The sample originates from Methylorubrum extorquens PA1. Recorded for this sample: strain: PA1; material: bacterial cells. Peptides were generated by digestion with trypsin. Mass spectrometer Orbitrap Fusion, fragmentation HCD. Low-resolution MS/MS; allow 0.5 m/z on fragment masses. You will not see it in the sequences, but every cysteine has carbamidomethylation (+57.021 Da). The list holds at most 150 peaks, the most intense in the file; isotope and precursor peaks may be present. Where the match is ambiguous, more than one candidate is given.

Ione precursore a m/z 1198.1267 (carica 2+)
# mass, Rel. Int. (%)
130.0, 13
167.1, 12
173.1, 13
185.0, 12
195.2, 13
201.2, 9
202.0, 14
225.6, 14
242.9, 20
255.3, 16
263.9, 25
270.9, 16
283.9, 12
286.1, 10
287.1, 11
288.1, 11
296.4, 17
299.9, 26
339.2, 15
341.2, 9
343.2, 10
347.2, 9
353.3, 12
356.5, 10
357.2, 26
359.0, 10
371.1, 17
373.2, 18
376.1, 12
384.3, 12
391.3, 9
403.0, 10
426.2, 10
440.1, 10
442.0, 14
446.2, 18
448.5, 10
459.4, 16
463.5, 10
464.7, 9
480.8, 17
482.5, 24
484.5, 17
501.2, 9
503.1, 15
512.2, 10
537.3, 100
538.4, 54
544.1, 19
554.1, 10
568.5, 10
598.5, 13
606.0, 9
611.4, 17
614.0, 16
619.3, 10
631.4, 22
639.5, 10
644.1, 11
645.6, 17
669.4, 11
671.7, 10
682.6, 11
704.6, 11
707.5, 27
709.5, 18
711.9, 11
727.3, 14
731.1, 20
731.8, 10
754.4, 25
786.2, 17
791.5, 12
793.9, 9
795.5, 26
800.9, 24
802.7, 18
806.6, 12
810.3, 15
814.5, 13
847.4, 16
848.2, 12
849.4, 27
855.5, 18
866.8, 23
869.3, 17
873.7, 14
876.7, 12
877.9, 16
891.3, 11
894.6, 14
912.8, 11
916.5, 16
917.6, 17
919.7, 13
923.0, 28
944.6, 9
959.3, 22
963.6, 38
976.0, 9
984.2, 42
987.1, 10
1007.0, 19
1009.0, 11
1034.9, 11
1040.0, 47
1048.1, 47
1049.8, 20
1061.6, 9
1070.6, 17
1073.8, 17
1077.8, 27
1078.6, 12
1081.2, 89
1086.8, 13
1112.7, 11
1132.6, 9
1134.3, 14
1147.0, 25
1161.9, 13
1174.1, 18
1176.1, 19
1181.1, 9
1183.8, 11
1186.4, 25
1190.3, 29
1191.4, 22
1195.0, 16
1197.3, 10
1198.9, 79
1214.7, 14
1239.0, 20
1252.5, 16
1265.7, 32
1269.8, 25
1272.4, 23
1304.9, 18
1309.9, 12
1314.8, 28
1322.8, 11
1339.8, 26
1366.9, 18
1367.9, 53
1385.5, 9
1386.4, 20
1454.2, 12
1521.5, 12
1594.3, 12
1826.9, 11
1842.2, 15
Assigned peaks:
* 537.3 = y5
* 707.5 = y7
* 357.2 = b3-H2O
* 446.2 = b4
* 1366.9 = y13
* 786.2 = b7-NH3
* 916.5 = b8
* 1214.7 = b11
* 173.1 = b1
* 919.7 = y9
* 1309.9 = y12
* 806.6 = y8
* 343.2 = y3
* 440.1 = y4
* 286.1 = b2-H2O
* 347.2 = a3
First choice: [Carbamyl]-EMAADNKLLGQFDLVGIPPAPR - 30%; other - 70%